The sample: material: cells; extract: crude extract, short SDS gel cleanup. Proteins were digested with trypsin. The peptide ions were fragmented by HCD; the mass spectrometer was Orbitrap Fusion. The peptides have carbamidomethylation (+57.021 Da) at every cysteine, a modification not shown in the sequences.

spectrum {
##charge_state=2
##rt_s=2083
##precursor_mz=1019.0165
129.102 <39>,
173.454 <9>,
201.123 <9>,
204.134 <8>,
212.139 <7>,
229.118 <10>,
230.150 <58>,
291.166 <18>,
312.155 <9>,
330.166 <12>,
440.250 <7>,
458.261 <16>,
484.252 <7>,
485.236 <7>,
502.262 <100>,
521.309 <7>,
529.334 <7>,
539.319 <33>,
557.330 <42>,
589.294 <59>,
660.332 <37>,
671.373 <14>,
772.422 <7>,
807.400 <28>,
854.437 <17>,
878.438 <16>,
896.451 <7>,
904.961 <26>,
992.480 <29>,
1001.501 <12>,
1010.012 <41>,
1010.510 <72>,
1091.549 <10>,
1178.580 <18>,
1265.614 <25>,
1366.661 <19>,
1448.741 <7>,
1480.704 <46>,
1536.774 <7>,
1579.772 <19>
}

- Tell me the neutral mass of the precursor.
  Neutral mass = 2 × (m/z − 1.00728) = 2036.018 Da.

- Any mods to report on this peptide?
  The answer is no.

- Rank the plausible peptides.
  EVTKVNTSSVNAFASPNSGK
Match confidence: 0.99

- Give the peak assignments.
  204.13: y2; 291.17: y3; 502.26: y5; 589.29: y6; 660.33: y7; 807.40: y8; 878.44: y9; 992.48: y10; 1091.55: y11; 1178.58: y12; 1265.61: y13; 1366.66: y14; 1480.70: y15; 1579.77: y16; 854.44: y17^2; 904.96: y18^2; 229.12: b2; 330.17: b3; 458.26: b4; 557.33: b5; 671.37: b6; 772.42: b7; 1448.74: b14; 129.10: y1-18; 484.25: y5-18; 485.24: y5-17; 896.45: y18-17^2; 312.16: b3-18; 440.25: b4-18; 539.32: b5-18; 201.12: a2; 529.33: a5; 1010.01: precursor-18^2; 1010.51: precursor-17^2; 212.14: int. TK-18; 230.15: int. TK

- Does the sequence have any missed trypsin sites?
  Yes: after K4 (1 in all).